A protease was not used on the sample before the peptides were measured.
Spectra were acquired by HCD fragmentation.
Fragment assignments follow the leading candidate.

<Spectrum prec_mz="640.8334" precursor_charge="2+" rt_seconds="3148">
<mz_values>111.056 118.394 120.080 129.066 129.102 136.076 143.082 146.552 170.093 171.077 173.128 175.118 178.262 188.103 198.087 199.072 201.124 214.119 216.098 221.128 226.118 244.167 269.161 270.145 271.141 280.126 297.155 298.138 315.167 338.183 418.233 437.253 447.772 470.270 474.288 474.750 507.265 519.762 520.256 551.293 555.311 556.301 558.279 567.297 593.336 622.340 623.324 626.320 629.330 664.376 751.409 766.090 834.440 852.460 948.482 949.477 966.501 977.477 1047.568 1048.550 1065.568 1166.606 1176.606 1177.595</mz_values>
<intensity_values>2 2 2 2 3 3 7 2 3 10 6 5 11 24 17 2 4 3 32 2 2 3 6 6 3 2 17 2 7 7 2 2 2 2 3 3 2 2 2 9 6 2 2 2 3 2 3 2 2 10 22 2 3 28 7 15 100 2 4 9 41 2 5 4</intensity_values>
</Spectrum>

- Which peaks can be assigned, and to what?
  175.118 -> y1 +R | 338.183 -> y2 +Y | 437.253 -> y3 +V | 551.293 -> y4 +N | 664.376 -> y5 +L | 751.409 -> y6 +S | 852.460 -> y7 +T | 966.501 -> y8 +N | 1065.568 -> y9 +V | 1166.606 -> y10 +T | 216.098 -> b2 +NT | 315.167 -> b3 +V | 834.440 -> y7-H2O | 948.482 -> y8-H2O | 949.477 -> y8-NH3 | 474.750 -> y8-H2O++ | 1047.568 -> y9-H2O | 1048.550 -> y9-NH3 | 198.087 -> b2-H2O | 199.072 -> b2-NH3 | 297.155 -> b3-H2O | 298.138 -> b3-NH3 | 188.103 -> a2 | 173.128 -> int(TV-CO) | 201.124 -> int(TV) | 214.119 -> int(VN) | 136.076 -> Y immonium

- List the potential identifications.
  NTVNTSLNVYR
Reliability: 0.99

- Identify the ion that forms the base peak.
  Identity of m/z 966.501: y8 - the last 8 residues (NTSLNVYR), charge 1+.

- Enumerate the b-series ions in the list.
  b2 and b3.

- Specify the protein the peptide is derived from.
  Complex I assembly factor TIMMDC1, mitochondrial (TIMMDC1, Q9NPL8), residues 150 to 160.